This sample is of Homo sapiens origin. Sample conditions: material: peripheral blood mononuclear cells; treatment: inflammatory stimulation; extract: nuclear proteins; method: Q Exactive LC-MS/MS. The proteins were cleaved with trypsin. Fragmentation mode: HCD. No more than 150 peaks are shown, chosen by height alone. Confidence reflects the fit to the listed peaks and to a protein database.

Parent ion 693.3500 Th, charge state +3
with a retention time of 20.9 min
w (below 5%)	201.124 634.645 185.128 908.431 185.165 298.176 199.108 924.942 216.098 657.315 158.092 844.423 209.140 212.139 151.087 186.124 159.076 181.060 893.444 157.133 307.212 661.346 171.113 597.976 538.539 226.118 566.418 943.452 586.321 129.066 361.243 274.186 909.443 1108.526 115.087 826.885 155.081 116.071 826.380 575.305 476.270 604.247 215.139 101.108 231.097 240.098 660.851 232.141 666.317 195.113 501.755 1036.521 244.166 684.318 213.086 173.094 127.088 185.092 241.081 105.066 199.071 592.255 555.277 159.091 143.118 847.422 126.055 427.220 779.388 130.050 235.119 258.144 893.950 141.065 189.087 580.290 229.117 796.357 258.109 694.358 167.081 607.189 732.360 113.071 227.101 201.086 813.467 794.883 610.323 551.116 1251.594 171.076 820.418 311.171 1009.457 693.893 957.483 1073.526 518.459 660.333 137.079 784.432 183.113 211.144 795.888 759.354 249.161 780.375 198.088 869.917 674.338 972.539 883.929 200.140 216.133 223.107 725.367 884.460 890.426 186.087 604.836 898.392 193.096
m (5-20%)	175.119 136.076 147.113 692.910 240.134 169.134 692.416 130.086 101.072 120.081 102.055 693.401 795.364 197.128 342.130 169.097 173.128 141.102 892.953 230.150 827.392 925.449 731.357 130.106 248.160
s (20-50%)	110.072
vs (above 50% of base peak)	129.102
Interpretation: KTPVTEQEEKLGM[+15.9949]DDLTK
Estimated confidence: 90%
Mods: oxidation on M13
Chemical formula: C87H148N22O34S
Share of listed intensity explained: 34%
From protein: Sister chromatid cohesion protein PDS5 homolog B (PDS5B, Q9NTI5)
Residues: 1219-1236
Organism: Homo sapiens
Observed mass: 2077.028 Da
Order not shown by the fragments: K1-T2, P3-Q7, G12-D14
Identified fragments: {"147.113": "y1", "248.160": "y2", "361.243": "y3", "476.270": "y4", "795.364": "y7", "908.431": "y8", "1036.521": "y9", "924.942": "y16^2+", "230.150": "b2", "784.432": "b7", "129.102": "y1-H2O", "130.086": "y1-NH3", "116.071": "y2-NH3^2+", "674.338": "y6-CH4SO", "731.357": "y7-CH4SO", "890.426": "y8-H2O", "972.539": "y9-CH4SO", "212.139": "b2-H2O", "101.108": "a1", "101.072": "imm. Q", "102.055": "imm. E", "130.106": "y1-H2O 13C", "249.161": "y2 13C", "732.360": "y7-CH4SO 13C", "909.443": "y8 13C", "925.449": "y16^2+ 13C"}